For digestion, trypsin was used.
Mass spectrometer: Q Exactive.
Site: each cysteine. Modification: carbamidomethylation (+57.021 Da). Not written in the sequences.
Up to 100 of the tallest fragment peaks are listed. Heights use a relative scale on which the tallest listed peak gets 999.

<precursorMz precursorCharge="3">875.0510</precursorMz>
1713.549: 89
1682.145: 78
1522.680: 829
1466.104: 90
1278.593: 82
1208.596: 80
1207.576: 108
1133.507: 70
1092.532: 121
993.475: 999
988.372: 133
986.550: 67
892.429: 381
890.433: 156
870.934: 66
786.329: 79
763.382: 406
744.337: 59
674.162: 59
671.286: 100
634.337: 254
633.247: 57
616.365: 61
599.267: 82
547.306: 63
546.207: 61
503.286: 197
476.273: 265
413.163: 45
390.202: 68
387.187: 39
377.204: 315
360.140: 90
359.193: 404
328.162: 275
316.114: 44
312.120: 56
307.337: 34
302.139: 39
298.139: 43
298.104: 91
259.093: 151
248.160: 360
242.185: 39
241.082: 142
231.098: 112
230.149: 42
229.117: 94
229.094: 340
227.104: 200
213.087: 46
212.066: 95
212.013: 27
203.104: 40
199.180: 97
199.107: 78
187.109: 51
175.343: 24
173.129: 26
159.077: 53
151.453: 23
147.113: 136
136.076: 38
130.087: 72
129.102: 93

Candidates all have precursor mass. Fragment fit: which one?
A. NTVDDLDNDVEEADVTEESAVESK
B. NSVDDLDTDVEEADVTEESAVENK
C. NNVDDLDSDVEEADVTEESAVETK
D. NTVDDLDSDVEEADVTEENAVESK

It's C: NNVDDLDSDVEEADVTEESAVETK. Matched b and y ions: 2 for A, 2 for B, 16 for C and 1 for D.

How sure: very high
Assigned peaks: 129.102 is y1-H2O | 130.087 is y1-NH3 | 147.113 is y1 | 159.077 is internal SA | 203.104 is internal TE-CO | 212.066 is b2-NH3 | 213.087 is internal TE-H2O | 229.094 is b2 | 229.117 is internal DL | 230.149 is y2-H2O | 231.098 is internal TE | 241.082 is internal EE-H2O | 248.160 is y2 | 259.093 is internal EE | 298.104 is internal EAD-H2O | 316.114 is internal EAD | 328.162 is b3 | 359.193 is y3-H2O | 360.140 is internal TEE | 377.204 is y3 | 387.187 is internal ADVT | 476.273 is y4 | 547.306 is y5 | 634.337 is y6 | 763.382 is y7 | 786.329 is b7 | 892.429 is y8 | 988.372 is b9 | 993.475 is y9 | 1092.532 is y10 | 1207.576 is y11 | 1278.593 is y12